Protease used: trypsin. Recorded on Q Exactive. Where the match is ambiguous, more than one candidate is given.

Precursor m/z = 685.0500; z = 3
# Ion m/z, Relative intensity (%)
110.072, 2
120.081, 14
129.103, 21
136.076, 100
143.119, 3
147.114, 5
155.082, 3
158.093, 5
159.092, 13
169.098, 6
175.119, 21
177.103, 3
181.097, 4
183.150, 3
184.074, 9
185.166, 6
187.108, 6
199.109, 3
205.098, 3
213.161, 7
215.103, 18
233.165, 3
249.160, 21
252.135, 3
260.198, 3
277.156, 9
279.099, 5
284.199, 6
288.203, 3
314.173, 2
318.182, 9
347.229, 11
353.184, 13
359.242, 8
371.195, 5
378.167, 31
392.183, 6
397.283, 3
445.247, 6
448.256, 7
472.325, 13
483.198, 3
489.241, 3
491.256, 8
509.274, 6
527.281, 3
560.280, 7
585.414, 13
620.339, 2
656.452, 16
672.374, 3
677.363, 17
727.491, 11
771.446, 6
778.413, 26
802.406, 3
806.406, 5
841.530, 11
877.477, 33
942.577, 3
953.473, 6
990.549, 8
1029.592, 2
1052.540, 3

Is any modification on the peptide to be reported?
No modification to report.

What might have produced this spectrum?
GVPTATVGINNSTNAALLAIR
Certainty: 99%

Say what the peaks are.
y1 175.12, y2 288.20, y3 359.24, y4 472.33, y5 585.41, y6 656.45, y7 727.49, y8 841.53, y9 942.58, y10 1029.59, b6 527.28, y1-17 158.09, y12-18^2 620.34, b6-18 509.27, a2 129.10, internal PTAT 371.20

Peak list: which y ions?
y1, y2, y3, y4, y5, y6, y7, y8, y9 and y10.

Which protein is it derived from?
Phosphoribosylaminoimidazole carboxylase (NCU03194, Q7SGX5), residues 566 to 586.

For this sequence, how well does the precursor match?
theoretical_mz=685.0515; error=-2.2 ppm.

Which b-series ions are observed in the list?
b6.